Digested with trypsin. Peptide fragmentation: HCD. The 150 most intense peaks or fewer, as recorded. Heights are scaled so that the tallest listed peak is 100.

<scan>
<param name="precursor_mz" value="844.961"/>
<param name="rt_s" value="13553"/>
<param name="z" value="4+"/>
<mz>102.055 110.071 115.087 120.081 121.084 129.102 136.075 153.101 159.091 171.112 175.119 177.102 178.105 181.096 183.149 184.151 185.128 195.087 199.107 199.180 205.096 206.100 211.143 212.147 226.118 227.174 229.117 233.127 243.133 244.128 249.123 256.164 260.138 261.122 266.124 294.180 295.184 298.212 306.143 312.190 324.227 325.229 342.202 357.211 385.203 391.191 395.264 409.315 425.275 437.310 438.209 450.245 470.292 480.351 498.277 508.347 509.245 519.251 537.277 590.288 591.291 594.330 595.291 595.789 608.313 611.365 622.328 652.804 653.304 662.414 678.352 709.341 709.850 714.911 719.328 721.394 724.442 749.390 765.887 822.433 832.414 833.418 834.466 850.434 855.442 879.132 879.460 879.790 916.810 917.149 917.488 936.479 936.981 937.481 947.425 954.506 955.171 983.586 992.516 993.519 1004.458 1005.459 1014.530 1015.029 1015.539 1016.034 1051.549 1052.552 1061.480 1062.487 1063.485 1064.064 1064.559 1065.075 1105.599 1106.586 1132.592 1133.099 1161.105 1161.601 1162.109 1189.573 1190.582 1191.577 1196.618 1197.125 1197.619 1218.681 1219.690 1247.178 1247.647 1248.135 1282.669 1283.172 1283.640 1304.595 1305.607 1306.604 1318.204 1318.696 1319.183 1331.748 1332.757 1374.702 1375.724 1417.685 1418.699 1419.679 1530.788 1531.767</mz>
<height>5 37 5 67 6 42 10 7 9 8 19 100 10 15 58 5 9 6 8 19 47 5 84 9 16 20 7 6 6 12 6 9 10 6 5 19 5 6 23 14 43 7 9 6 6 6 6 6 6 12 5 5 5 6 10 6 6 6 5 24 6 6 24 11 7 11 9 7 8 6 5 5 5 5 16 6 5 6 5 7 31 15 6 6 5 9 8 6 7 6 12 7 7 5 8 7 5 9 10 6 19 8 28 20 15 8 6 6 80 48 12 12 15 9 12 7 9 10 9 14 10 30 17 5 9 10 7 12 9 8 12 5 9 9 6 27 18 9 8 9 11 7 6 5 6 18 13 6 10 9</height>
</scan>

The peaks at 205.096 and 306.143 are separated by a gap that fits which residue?
Gap 101.047: threonine (T), residue mass 101.048.

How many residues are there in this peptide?
33 amino acid residues.

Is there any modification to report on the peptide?
No.

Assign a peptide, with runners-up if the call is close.
GFTPLILAATAGHVGVVEILLDKGGDIEAQSER
Match confidence: 0.99
Also possible: none

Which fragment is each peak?
* 177.102 = a2
* 211.143 = PL internal
* 1061.480 = y10
* 120.081 = imm. F
* 183.149 = PL-CO internal
* 1062.487 = y10 iso1
* 205.096 = b2
* 324.227 = PLI internal
* 110.071 = imm. H
* 832.414 = y7
* 1189.573 = y11
* 1014.530 = y19++
* 1304.595 = y12
* 595.291 = y11++
* 590.288 = y5
* 306.143 = b3
* 1015.029 = y19++ iso1
* 227.174 = LI internal
* 1004.458 = y9
* 199.180 = LI-CO internal
* 294.180 = TPL-H2O internal
* 175.119 = y1
* 1417.685 = y13
* 1305.607 = y12 iso1
* 1190.582 = y11 iso1
* 719.328 = y6
* 1064.559 = y20++ iso1
* 181.096 = TP-H2O internal
* 833.418 = y7 iso1
* 1015.539 = y19++ iso2
* 1161.601 = y22++ iso1
* 312.190 = TPL internal
* 1418.699 = y13 iso1
* 437.310 = PLIL internal
* 1063.485 = y10 iso2
* 244.128 = DK internal
* 1064.064 = y20++
* 917.488 = y27+++ iso2
* 595.789 = y11++ iso1
* 498.277 = b5-H2O
* 1162.109 = y22++ iso2
* 178.105 = a2 iso1
* 1530.788 = y14
* 1197.125 = y23++ iso1
* 1133.099 = y21++ iso1
* 185.128 = LA internal
* 1132.592 = y21++
* 1283.172 = y25++ iso1
* 879.132 = y26+++
* 1196.618 = y23++
* 212.147 = PL internal iso1
* 1161.105 = y22++
* 256.164 = LAA internal
* 342.202 = VEI internal
* 1282.669 = y25++
* 1306.604 = y12 iso2
* 1016.034 = y19++ iso3
* 1005.459 = y9 iso1
* 947.425 = y8
* 171.112 = TP-CO internal
* 879.460 = y26+++ iso1
* 199.107 = TP internal
* 653.304 = y12++ iso1
* 229.117 = VE internal
* 936.479 = y17++
* 954.506 = y28+++
* 822.433 = y15++
* 1197.619 = y23++ iso2
* 936.981 = y17++ iso1
* 652.804 = y12++
* 916.810 = y27+++
* 1331.748 = b14-H2O
* 325.229 = PLI internal iso1
* 385.203 = GVVE internal
* 519.251 = y4
* 195.087 = GH internal
* 917.149 = y27+++ iso1
* 391.191 = y3
* 508.347 = PLILA internal
* 298.212 = ILA internal
* 425.275 = TPLI internal
* 249.123 = FT internal
* 591.291 = y5 iso1
* 121.084 = imm. F iso1
* 879.790 = y26+++ iso2
* 243.133 = EI internal
* 357.211 = LDK internal
* 1332.757 = b14-H2O iso1
* 1191.577 = y11 iso2
* 765.887 = y14++
* 937.481 = y17++ iso2
* 855.442 = y25+++
* 184.151 = PL-CO internal iso1
* 206.100 = b2 iso1
* 102.055 = imm. E
* 1374.702 = y27++
* 470.292 = LLDK internal
* 724.442 = b7-H2O
* 709.341 = y13++
* 266.124 = AGH internal
* 295.184 = TPL-H2O internal iso1

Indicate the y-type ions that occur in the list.
y1, y3, y4, y5, y6, y7, y8, y9, y10, y11, y12, y13, y14, y15, y17, y19, y20, y21, y22, y23, y25, y26, y27 and y28.

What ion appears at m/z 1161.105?
The peak at m/z 1161.105 is y22++: the last 22 residues (GHVGVVEILLDKGGDIEAQSER), charge 2+.